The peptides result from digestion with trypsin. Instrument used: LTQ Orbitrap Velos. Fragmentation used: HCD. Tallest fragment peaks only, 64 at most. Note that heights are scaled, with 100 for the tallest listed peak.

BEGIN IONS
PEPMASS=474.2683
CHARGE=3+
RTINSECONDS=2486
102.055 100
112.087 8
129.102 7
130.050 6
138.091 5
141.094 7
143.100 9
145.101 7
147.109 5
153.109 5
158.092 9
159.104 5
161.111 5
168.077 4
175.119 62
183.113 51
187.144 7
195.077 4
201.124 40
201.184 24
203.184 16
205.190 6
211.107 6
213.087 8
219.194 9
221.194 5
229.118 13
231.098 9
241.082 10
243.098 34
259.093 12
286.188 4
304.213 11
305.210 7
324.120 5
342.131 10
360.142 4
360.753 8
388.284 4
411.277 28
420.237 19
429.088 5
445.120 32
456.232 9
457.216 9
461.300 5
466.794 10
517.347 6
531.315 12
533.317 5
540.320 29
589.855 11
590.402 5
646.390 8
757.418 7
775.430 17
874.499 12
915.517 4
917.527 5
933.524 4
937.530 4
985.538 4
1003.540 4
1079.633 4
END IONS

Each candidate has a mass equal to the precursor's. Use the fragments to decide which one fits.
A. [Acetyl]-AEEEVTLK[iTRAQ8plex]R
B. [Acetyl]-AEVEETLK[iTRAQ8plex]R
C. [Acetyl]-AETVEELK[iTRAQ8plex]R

(B)
Matched b and y fragment ions: 6 for A, 8 for B and 5 for C.

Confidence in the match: secure, 99%
Ions assigned: 175.119 [y1 +R] | 304.213 [y2²⁺ +K[iTRAQ8plex]] | 360.753 [y3²⁺ +L] | 411.277 [y4²⁺ +T] | 1079.633 [y6 +EE] | 540.320 [y6²⁺] | 589.855 [y7²⁺ +V] | 243.098 [b2 +[Acetyl]-AE] | 158.092 [y1-NH3] | 466.794 [y5-H2O²⁺] | 531.315 [y6-H2O²⁺] | 342.131 [internal EET-H2O] | 360.142 [internal EET] | 102.055 [imm E] | 112.087 [imm R-NH3] | 305.210 [intact tag]